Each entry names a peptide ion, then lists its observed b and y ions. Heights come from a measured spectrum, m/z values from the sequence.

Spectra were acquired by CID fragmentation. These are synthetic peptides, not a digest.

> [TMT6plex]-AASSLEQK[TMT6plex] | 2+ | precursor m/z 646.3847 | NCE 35
301.207 442 b1
372.244 557 b2
373.734 100 y4++
376.276 771 y1
459.276 271 b3
460.766 214 y6++
496.285 86 y7++
504.334 999 y2
546.308 528 b4
633.377 457 y3
659.393 285 b5
746.461 328 y4
788.435 913 b6
833.493 357 y5
916.494 400 b7
920.525 628 y6
991.562 828 y7

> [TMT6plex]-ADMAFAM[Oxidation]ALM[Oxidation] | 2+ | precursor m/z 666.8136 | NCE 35
279.137 195 y2
350.174 146 y3
497.210 171 y4
547.275 49 b3
568.247 195 y5
618.312 146 b4
715.315 98 y6
765.380 268 b5
786.352 49 y7
836.417 268 b6
983.453 414 b7
1054.490 536 b8
1167.574 999 b9

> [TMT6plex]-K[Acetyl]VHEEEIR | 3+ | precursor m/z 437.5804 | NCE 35
175.119 386 y1
200.642 35 b1++
209.126 18 y3++
273.648 35 y4++
288.203 421 y2
318.705 999 b3++
338.169 70 y5++
383.226 491 b4++
400.276 508 b1
406.698 316 y6++
417.246 473 y3
447.748 491 b5++
456.233 70 y7++
499.344 736 b2
512.269 701 b6++
546.288 719 y4
568.811 228 b7++
636.403 175 b3
675.331 771 y5
812.390 88 y6

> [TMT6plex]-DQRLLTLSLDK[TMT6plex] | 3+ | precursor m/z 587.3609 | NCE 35
315.182 40 b3++
345.197 420 b1
346.213 50 y4++
371.724 20 b4++
376.276 290 y1
428.266 40 b5++
473.256 10 b2
478.790 40 b6++
491.303 160 y2
535.332 60 b7++
578.848 80 b8++
604.387 70 y3
635.390 80 b9++
644.414 30 y9++
691.419 170 y4
692.904 300 b10++
708.443 999 y10++
804.503 70 y5
905.551 40 y6
1018.635 10 y7
1131.719 10 y8

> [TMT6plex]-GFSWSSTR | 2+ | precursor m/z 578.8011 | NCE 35
175.119 281 y1
276.167 219 y2
287.192 281 b1
362.175 62 y6++
363.199 125 y3
434.260 468 b2
435.709 187 y7++
450.231 500 y4
521.292 874 b3
636.310 437 y5
707.371 937 b4
723.342 687 y6
794.403 999 b5
870.410 219 y7
881.435 562 b6
982.483 531 b7

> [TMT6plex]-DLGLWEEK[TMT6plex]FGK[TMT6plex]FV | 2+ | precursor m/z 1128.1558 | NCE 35
345.197 50 b1
458.281 40 b2
515.303 90 b3
592.384 40 y6++
622.413 20 y3
628.387 120 b4
656.905 30 y7++
679.434 90 y4
715.408 20 b8++
721.426 20 y8++
788.942 10 b9++
814.466 150 b5
817.453 10 b10++
826.502 130 y5
871.008 50 y10++
899.519 90 y11++
943.509 150 b6
956.061 999 y12++
996.082 569 b11++
1069.616 330 b12++
1072.551 130 b7
1183.760 170 y6
1312.803 130 y7
1429.809 80 b8
1441.846 120 y8
1576.878 50 b9
1627.925 100 y9
1633.899 20 b10
1741.009 20 y10
1798.030 40 y11
1911.114 50 y12

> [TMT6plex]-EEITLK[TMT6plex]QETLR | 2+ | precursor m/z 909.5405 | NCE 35
359.213 406 b1
389.251 312 y3
488.255 859 b2
518.293 125 y4
558.851 78 y7++
586.868 94 b6++
601.339 531 b3
609.374 47 y8++
646.352 546 y5
650.897 390 b7++
665.916 219 y9++
702.387 484 b4
715.419 468 b8++
730.438 718 y10++
765.943 515 b9++
815.471 219 b5
822.485 999 b10++
1003.610 328 y6
1116.694 468 y7
1172.729 453 b6
1217.741 640 y8
1300.788 109 b7
1330.826 843 y9
1429.830 687 b8
1459.868 437 y10
1530.878 203 b9
1643.962 578 b10

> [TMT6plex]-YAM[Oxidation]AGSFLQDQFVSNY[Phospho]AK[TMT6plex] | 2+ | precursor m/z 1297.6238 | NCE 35
376.276 20 y1
393.234 10 b1
447.313 20 y2
464.271 30 b2
611.306 20 b3
682.343 20 b4
690.343 30 y3
739.365 20 b5
804.385 40 y4
811.395 20 y11++
826.397 20 b6
891.417 230 y5
973.465 50 b7
990.486 70 y6
1086.549 60 b8
1101.511 10 y17++
1137.554 70 y7
1214.608 80 b9
1265.613 999 y8
1329.635 220 b10
1380.640 90 y9
1457.693 30 b11
1604.762 50 b12
1621.782 50 y11
1703.830 110 b13
1768.851 30 y12
1790.862 20 b14
1855.883 20 y13
1904.905 20 b15
1912.904 30 y14
1983.942 20 y15

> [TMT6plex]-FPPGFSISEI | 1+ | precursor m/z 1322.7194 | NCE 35
474.291 10 b2
571.344 20 b3
775.434 30 b5
849.435 40 y8
862.466 50 b6
946.488 999 y9
975.550 70 b7
1062.582 40 b8
1191.625 120 b9

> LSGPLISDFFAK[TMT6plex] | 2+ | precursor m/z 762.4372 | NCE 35
355.198 30 b4
376.276 220 y1
447.313 230 y2
468.282 120 b5
581.366 250 b6
594.381 240 y3
633.868 200 y9++
662.379 380 y10++
668.398 30 b7
705.895 70 y11++
741.450 210 y4
783.425 50 b8
856.477 180 y5
930.493 60 b9
943.509 999 y6
1056.593 150 y7
1077.562 70 b10
1148.599 80 b11

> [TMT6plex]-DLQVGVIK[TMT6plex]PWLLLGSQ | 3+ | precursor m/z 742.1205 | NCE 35
291.130 20 y3
345.197 20 b1
404.214 20 y4
458.281 20 b2
517.298 30 y5
586.340 60 b3
630.382 20 y6
635.890 40 y9++
656.424 999 b8++
685.408 90 b4
692.432 50 y10++
704.950 50 b9++
797.990 90 b10++
841.498 20 b6
854.532 200 b11++
884.040 20 y14++
911.074 280 b12++
913.514 280 y8
940.582 10 y15++
954.582 20 b7
967.616 490 b13++
996.127 170 b14++
1039.643 180 b15++

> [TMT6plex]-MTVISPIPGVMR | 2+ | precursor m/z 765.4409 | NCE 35
306.159 20 y2
361.211 340 b1
385.223 60 y7++
405.228 10 y3
462.249 529 y4
559.302 400 y5
561.327 799 b3
585.339 10 y11++
672.386 60 y6
674.411 819 b4
769.439 190 y7
856.471 999 y8
858.496 70 b6
969.555 979 y9
971.580 709 b7
1068.632 410 b8
1125.654 70 b9
1169.671 659 y11
1224.722 70 b10
1355.763 110 b11

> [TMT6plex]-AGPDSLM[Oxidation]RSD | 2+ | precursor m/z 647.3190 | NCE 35
537.284 100 b8++
570.308 999 b4
580.800 200 b9++
724.329 699 y6
770.425 100 b6

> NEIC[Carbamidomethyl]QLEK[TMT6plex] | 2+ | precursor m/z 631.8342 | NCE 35
244.093 172 b2
357.177 387 b3
373.734 43 y4++
376.276 623 y1
453.749 183 y5++
505.318 999 y2
510.291 516 y6++
517.208 161 b4
574.813 54 y7++
618.402 440 y3
645.266 107 b5
746.461 398 y4
758.350 387 b6
887.393 215 b7
906.492 913 y5
1019.576 183 y6